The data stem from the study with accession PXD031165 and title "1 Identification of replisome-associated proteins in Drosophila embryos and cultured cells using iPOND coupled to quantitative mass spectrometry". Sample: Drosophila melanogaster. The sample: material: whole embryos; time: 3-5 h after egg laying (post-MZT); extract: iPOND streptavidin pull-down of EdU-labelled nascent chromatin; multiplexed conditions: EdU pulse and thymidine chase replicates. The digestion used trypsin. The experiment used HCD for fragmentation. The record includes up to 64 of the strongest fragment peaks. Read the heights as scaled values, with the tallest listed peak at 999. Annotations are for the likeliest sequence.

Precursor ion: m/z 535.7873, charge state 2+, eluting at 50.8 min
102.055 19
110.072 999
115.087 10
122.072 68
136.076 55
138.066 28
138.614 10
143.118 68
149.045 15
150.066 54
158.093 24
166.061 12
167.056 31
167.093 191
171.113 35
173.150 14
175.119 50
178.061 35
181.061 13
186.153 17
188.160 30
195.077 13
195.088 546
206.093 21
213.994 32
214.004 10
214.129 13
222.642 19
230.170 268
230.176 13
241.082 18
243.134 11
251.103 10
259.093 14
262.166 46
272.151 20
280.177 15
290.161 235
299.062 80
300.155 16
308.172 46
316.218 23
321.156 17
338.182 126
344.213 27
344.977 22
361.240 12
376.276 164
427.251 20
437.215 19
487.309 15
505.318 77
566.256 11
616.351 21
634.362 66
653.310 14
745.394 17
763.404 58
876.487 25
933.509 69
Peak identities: Imm-E 102.06 | Imm-H 110.07 | int. GL-CO 143.12 | a2 167.09 | int. GL 171.11 | b2 195.09 | cleaved tag 230.17 | int. EE-H2O 241.08 | int. LE 243.13 | int. EE 259.09 | a3 280.18 | b3-H2O 290.16 | int. GLE 300.16 | b3 308.17 | y1 376.28 | b4 437.22 | y2-H2O 487.31 | y2 505.32 | b5 566.26 | y3-H2O 616.35 | y3 634.36 | y4-H2O 745.39 | y4 763.40 | y5 876.49 | y6 933.51
Candidate: HGLEEEK(+229.16)
Confidence: confident, 99%
Monoisotopic mass: 1069.5607 Da
Mass error: -0.6 ppm
Share of listed intensity explained: 75%
Backbone bonds with an ion: 6 of 6
Neutral mass: 1069.560 Da
Order not fixed by the main ion series: none